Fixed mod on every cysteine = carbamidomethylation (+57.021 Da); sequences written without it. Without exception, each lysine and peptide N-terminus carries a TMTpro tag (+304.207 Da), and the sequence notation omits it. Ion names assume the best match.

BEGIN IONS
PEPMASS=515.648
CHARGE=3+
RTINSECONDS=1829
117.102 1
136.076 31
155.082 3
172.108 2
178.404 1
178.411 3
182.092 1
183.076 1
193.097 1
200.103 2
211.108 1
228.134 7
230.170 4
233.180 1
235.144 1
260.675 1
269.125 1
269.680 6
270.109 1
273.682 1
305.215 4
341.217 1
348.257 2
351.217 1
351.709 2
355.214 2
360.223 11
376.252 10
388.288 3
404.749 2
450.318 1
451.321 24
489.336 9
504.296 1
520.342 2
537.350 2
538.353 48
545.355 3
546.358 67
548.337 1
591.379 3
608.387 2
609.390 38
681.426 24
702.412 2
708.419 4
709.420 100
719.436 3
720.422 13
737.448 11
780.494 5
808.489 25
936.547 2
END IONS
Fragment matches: 709.42 -> b_4; 546.36 -> b_3; 538.35 -> y_2; 609.39 -> y_3; 136.08 -> imm Y; 808.49 -> b_5; 681.43 -> a_4; 451.32 -> y_1; 720.42 -> y_4-NH3; 737.45 -> y_4; 360.22 -> y_4-H2O²⁺; 376.25 -> b_1; 489.34 -> b_2; 228.13 -> VQ internal; 269.68 -> y_2²⁺; 780.49 -> a_5; 305.22 -> whole tag; 591.38 -> y_3-H2O; 719.44 -> y_4-H2O; 172.11 -> QA-CO internal; 520.34 -> y_2-H2O; 936.55 -> b_6; 200.10 -> QA internal; 348.26 -> a_1; 260.68 -> y_2-H2O²⁺
Candidate sequences:
* ALGYVQASK [0.99]
Formula: C58[13C]14H119N13[15N]4O19
Theoretical neutral mass: 1543.9219 Da
Explained intensity: 90%
Backbone bonds with an ion: 8 of 8
Termini: one end was not made by the enzyme
Residues the ladder does not order: none

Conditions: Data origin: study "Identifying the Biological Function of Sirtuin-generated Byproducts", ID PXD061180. The sample material stems from Homo sapiens. Experimental condition: strain: HCT116; material: cell lysate; extract: soluble fraction after 48-58 °C heat gradient; multiplexed treatments: water control, O-acetyl-ADP-ribose, ADP-ribose, nicotinamide, NAD, AMP (1 mM each). The proteins underwent trypsin digestion. MS instrument: Orbitrap Fusion Lumos | fragmentation: HCD.